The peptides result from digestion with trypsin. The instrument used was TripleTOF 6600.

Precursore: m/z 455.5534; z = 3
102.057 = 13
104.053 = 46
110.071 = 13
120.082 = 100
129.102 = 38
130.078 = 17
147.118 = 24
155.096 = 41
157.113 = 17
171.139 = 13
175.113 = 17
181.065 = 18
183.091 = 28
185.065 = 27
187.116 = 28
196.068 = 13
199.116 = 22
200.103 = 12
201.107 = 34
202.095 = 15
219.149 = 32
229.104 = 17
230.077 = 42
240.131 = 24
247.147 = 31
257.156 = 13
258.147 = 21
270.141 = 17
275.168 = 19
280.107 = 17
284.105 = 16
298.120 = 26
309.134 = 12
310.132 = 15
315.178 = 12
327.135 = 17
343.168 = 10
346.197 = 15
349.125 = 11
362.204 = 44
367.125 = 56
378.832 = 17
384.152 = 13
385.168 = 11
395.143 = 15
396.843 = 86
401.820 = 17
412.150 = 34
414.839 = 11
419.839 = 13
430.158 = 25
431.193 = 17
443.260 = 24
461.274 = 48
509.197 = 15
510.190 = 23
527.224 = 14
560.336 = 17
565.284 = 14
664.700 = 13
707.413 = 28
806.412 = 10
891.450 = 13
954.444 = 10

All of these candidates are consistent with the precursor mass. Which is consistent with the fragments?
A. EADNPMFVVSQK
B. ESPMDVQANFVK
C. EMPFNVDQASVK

(A)
How many b and y ions match? 6 for A, 0 for B and 0 for C.

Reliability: confident
Peaks accounted for: immonium F 120.08; y4 461.27; immonium M 104.05; y3 362.20; y1-H2O 129.10; b4-H2O 412.15; y6 707.41; b4 430.16; y4-H2O 443.26; b5-NH3 510.19; y2-NH3 258.15; y2 275.17; y5 560.34; b5-H2O 509.20